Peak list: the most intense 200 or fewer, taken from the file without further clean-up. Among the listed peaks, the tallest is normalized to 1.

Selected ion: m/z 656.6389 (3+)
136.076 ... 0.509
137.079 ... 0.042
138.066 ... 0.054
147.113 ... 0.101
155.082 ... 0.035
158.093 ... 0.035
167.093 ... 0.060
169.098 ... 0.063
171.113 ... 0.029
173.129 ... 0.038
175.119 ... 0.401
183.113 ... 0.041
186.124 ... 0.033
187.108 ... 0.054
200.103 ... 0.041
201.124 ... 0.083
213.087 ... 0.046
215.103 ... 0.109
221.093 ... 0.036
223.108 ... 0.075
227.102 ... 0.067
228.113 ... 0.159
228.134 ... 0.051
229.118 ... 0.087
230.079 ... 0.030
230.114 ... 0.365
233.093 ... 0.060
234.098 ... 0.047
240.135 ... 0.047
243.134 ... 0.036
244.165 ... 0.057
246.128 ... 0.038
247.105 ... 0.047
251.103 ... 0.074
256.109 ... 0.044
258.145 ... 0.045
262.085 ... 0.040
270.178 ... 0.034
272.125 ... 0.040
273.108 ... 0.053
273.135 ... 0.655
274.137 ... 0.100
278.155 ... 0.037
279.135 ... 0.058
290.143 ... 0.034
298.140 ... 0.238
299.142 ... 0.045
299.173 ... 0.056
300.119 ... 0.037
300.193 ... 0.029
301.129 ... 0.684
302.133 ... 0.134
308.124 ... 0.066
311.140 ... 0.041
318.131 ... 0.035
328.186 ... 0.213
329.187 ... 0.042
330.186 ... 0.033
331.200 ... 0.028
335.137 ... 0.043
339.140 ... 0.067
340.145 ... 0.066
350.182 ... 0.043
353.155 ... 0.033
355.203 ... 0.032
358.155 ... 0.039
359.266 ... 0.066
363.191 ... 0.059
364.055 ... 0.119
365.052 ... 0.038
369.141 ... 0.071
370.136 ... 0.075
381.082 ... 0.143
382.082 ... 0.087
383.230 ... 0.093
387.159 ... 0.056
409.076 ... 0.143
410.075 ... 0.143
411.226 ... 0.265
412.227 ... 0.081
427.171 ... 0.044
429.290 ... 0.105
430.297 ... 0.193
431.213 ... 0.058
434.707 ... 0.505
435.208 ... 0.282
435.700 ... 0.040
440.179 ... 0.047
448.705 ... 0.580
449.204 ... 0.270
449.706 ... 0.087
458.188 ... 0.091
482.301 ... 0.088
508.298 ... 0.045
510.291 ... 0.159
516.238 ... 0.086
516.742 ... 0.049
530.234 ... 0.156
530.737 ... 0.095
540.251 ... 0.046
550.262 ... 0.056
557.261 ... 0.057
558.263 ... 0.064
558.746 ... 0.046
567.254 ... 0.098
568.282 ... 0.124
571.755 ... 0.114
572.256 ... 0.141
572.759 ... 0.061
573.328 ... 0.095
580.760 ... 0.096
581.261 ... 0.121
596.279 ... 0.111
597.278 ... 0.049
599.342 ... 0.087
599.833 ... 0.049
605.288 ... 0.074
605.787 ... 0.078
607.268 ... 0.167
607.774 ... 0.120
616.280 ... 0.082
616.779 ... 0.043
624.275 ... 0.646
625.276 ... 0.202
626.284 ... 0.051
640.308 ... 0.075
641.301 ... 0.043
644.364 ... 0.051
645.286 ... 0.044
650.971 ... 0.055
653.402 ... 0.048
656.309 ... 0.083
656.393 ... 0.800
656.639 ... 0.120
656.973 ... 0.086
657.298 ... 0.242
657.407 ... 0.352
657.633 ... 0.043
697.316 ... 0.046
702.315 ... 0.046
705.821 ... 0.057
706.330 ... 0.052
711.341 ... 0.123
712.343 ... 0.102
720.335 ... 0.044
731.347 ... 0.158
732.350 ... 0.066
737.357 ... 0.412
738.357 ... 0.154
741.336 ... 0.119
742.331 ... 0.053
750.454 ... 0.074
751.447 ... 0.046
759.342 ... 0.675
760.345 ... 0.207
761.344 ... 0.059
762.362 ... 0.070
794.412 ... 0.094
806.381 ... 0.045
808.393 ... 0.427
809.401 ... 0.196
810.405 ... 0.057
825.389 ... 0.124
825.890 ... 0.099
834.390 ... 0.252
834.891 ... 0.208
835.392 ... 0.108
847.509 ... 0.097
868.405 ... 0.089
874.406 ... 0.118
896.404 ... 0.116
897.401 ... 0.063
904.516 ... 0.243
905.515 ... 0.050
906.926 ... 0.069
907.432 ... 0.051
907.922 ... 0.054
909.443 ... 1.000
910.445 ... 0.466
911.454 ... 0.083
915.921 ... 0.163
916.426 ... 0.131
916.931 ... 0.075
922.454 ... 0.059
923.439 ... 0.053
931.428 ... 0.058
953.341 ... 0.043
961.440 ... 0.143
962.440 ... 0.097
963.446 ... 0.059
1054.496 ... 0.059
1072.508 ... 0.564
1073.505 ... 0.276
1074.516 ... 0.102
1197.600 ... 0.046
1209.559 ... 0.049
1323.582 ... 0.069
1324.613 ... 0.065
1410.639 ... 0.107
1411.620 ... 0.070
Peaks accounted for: 175.12: y1 | 290.14: y2 | 567.25: y4 | 624.28: y5 | 737.36: y6 | 808.39: y7 | 909.44: y8 | 1072.51: y9 | 1209.56: y10 | 605.29: y10++ | 1323.58: y12 | 1410.64: y13 | 705.82: y13++ | 762.36: y14++ | 834.39: y16++ | 915.92: y17++ | 301.13: b2 | 358.16: b3 | 558.26: b5 | 645.29: b6 | 702.32: b7 | 759.34: b8 | 896.40: b9 | 448.71: b9++ | 530.23: b10++ | 580.76: b11++ | 616.28: b12++ | 158.09: y1-NH3 | 387.16: y3-NH3 | 720.34: y6-NH3 | 1054.50: y9-H2O | 596.28: y10-H2O++ | 697.32: y13-NH3++ | 825.39: y16-H2O++ | 906.93: y17-H2O++ | 427.17: b4-H2O | 540.25: b5-H2O | 741.34: b8-H2O | 571.76: b11-H2O++ | 607.27: b12-H2O++ | 273.14: a2 | 731.35: a8 | 868.41: a9 | 650.97: parent-NH3+++ | 656.64: parent+++ | 171.11: internal IG | 173.13: internal SL-CO | 183.11: internal SL-H2O | 201.12: internal SL | 221.09: internal YG | 230.08: internal ND | 240.14: internal GSL-H2O | 258.15: internal GSL | 308.12: internal YGS | 335.14: internal GYN | 339.14: internal SGGH | 136.08: imm. Y | 137.08: imm. Y isotope | 274.14: a2 isotope | 302.13: b2 isotope | 449.20: b9++ isotope | 449.71: b9++ 2nd isotope | 530.74: b10++ isotope | 572.26: b11-H2O++ isotope | 572.76: b11-H2O++ 2nd isotope | 581.26: b11++ isotope | 605.79: y10++ isotope | 607.77: b12-H2O++ isotope | 616.78: b12++ isotope | 625.28: y5 isotope | 626.28: y5 2nd isotope | 656.97: parent+++ isotope | 732.35: a8 isotope | 738.36: y6 isotope | 760.35: b8 isotope | 761.34: b8 2nd isotope | 809.40: y7 isotope | 810.41: y7 2nd isotope | 825.89: y16-H2O++ isotope | 834.89: y16++ isotope | 835.39: y16++ 2nd isotope | 897.40: b9 isotope | 907.43: y17-H2O++ isotope | 910.45: y8 isotope | 911.45: y8 2nd isotope | 916.43: y17++ isotope | 916.93: y17++ 2nd isotope | 1073.51: y9 isotope | 1074.52: y9 2nd isotope
Possible sequences:
* HYGSLSGGHYTAIGYNDR (very high)
Modified residues: none
Molecular formula: C86H122N26O28
Monoisotopic mass: 1966.8922 Da
Precursor mass error: +1.4 ppm
Matched intensity: 58%
Bonds covered: 16 of 17
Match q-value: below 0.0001
Neutral mass: 1966.895 Da

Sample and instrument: Digestion enzyme: trypsin. Ion dissociation was performed by HCD.